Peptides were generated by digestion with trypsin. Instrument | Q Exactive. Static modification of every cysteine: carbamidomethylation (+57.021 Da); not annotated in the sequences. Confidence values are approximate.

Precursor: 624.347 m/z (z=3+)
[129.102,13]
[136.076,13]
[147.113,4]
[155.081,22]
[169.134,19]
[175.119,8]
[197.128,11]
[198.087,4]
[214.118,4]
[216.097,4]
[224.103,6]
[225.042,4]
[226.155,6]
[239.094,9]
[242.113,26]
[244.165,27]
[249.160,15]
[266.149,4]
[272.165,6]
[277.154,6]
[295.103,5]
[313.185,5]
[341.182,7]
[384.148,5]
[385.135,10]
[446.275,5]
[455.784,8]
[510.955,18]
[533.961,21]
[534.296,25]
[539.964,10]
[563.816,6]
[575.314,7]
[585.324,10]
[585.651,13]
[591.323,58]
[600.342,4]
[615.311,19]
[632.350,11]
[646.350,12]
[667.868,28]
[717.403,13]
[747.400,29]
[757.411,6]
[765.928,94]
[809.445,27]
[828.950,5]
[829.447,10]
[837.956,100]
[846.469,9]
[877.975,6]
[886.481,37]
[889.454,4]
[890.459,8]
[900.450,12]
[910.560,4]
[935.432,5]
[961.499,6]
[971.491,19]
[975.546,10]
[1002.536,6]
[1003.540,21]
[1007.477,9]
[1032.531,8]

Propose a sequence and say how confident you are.
VPGSPVAHTDRNVLRPVG
Estimated confidence: 0.99

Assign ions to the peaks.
{"837.956": "y16 2+", "765.928": "y14 2+", "591.323": "y17 3+", "886.481": "y17 2+", "667.868": "y12 2+", "809.445": "y15 2+", "242.113": "int(PGS)", "155.081": "int(PG)", "169.134": "a2", "717.403": "y13 2+", "632.350": "y11 2+", "197.128": "b2", "539.964": "y15 3+", "829.447": "y16-NH3 2+", "455.784": "y8 2+", "341.182": "b4", "757.411": "y14-NH3 2+", "224.103": "int(PGS-H2O)", "563.816": "y10 2+", "877.975": "y17-NH3 2+", "226.155": "a3", "313.185": "a4", "828.950": "y16-H2O 2+", "214.118": "int(NV)", "910.560": "y8"}